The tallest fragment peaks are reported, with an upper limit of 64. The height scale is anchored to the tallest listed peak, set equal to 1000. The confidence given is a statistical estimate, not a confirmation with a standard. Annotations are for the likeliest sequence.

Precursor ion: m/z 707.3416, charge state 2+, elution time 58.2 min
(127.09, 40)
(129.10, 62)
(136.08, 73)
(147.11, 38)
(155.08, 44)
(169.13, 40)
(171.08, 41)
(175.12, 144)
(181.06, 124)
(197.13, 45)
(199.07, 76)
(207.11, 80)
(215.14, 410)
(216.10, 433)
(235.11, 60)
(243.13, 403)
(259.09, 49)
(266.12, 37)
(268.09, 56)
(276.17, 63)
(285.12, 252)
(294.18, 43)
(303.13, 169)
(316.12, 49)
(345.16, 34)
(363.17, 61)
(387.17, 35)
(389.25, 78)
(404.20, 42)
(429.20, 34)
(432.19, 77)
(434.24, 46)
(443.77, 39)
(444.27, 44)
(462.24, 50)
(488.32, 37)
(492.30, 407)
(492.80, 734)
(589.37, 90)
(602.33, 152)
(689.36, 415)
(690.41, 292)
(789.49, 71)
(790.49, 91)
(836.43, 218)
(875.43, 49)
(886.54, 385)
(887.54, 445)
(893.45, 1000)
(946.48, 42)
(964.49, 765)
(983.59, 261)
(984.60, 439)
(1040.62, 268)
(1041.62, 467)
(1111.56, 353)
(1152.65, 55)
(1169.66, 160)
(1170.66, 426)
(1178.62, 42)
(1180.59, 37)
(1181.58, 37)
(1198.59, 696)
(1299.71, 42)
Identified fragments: y(1) +R 175.12; y(5) 602.33; y(6) +S 689.36; y(7) +F 836.43; y(8) +G 893.45; y(9) +A 964.49; y(10) +F 1111.56; y(11) +S 1198.59; b(2) +SQ 216.10; b(3) +S 303.13; y(9)-H2O 946.48; y(11)-H2O 1180.59; y(11)-NH3 1181.58; b(2)-NH3 199.07; b(3)-H2O 285.12; b(4)-H2O 432.19; internal SF-CO 207.11; internal SF 235.11; internal QSF-H2O 345.16; internal QSF 363.17
Leading candidate: SQSFAGFSGLQER (confidence 99%)
PTMs: none | Intensity explained: 43% | Cleavages seen: 8 of 12 | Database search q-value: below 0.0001 | Taxon: Mus musculus | Precursor neutral mass: 1412.669 Da | Order not shown by the fragments: S1-Q2, G9-E12
Likely also present: LEEGPPVTTVLTR (2+), giving b(2) 243.13; y(2) 276.17; y(3) 389.25; b(4) 429.20; y(4) 488.32; y(5) 589.37; y(7) 789.49; y(8) 886.54; y(9) 983.59; y(10) 1040.62; y(11) 1169.66

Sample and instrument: Sample from Mus musculus. Experimental condition: material: CD4+ T cells. Digestion protease: trypsin. Acquired on Orbitrap Fusion.